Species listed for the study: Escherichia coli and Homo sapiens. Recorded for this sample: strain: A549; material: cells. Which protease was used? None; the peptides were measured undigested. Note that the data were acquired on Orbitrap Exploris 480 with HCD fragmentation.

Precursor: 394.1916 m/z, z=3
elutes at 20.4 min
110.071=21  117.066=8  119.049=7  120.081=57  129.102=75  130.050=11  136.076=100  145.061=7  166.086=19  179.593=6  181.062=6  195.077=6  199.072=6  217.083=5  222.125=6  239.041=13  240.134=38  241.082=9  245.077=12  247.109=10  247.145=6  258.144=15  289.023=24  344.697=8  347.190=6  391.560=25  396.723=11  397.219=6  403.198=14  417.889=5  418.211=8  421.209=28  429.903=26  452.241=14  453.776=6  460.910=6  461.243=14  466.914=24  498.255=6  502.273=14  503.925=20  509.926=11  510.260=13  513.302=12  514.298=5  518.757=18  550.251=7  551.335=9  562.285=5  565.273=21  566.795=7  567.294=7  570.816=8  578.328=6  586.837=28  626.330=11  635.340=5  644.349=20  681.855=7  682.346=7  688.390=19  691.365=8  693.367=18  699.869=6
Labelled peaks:
418.211 → y3 +RQD
565.273 → y4 +F
693.367 → y5 +K
347.190 → y5²⁺
396.723 → y6²⁺ +V
461.243 → y7²⁺ +E
518.757 → y8²⁺ +D
145.061 → b2 +GS
245.077 → y2-NH3
452.241 → y7-H2O²⁺
117.066 → a2
120.081 → Imm-F
Candidates:
- GSDEVKFRQD	99%
Calculated monoisotopic mass: 1179.5520 Da | Matched intensity: 20% | Cleavages seen: 6 of 9 | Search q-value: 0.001 | From protein: T-complex protein 1 subunit beta (CCT2, P78371) | Protein positions: 149-158